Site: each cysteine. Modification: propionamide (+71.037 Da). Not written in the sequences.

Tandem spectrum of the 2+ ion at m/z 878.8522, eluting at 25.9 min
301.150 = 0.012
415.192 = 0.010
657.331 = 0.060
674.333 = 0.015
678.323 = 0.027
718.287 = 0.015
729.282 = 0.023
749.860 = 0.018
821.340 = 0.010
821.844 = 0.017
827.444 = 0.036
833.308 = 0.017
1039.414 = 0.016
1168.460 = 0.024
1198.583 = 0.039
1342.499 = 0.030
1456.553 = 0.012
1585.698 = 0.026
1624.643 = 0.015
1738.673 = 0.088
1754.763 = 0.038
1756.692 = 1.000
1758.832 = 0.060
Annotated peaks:
301.150 → b3
415.192 → b4
678.323 → y5
718.287 → b6
821.340 → y13 2+
821.844 → y13 2+ isotope
833.308 → b7
1039.414 → y8
1168.460 → y9
1342.499 → y10
1456.553 → y11
1624.643 → y13-NH3
1756.692 → parent
Rank 1: DGKNCEDMDECSIR
Assignment confidence: 90%
Mods: only the fixed ones; Calculated monoisotopic mass: 1755.6862 Da; Share of listed intensity explained: 75%; Taxon: Homo sapiens; Observed mass: 1755.690 Da

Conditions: Organism of origin: Homo sapiens. Sample details: material: cerebral cortex; clinical group: Alzheimer disease; extract: sarkosyl-insoluble fraction. Proteins were subjected to digestion with trypsin. What were the spectra measured on? timsTOF Pro.